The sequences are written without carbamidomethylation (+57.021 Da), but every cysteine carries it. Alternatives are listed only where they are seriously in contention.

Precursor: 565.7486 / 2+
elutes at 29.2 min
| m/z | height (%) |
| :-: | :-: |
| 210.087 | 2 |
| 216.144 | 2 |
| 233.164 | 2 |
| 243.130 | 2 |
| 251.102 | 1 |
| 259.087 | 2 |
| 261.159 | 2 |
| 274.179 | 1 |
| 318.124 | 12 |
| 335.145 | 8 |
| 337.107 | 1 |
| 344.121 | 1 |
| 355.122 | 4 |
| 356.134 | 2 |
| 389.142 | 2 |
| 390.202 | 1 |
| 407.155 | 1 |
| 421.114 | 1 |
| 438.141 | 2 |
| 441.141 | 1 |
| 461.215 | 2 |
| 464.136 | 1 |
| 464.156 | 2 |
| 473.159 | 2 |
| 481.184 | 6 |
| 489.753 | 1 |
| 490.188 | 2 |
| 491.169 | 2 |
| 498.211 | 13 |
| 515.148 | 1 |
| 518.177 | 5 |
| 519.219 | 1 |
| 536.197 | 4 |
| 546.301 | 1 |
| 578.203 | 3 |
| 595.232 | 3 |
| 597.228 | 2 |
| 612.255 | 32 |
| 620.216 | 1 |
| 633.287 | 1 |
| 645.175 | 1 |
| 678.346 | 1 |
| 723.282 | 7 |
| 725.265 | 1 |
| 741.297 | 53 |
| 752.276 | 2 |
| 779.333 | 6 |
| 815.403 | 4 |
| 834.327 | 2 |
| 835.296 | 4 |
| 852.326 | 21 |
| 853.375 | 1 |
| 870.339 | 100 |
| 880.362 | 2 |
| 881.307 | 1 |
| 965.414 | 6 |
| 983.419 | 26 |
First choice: FLEENYCR
Confidence in the match: 99%
Other candidates: none in contention
Formula: C49H71N13O16S | Monoisotopic mass: 1129.4862 Da | Error: -3.2 ppm | Share of listed intensity explained: 80% | Bonds covered: 6 of 7 | Measured neutral mass: 1129.483 Da
Matched peaks: 233.164 a2, 261.159 b2, 318.124 y2-NH3, 335.145 y2, 389.142 internal ENY-H2O, 390.202 b3, 407.155 internal ENY, 438.141 internal NYC, 481.184 y3-NH3, 498.211 y3, 536.197 internal EENY, 595.232 y4-NH3, 612.255 y4, 633.287 b5, 723.282 y5-H2O, 741.297 y5, 852.326 y6-H2O, 870.339 y6, 965.414 y7-H2O, 983.419 y7

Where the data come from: The digest was prepared with trypsin. Instrument of acquisition: timsTOF Pro.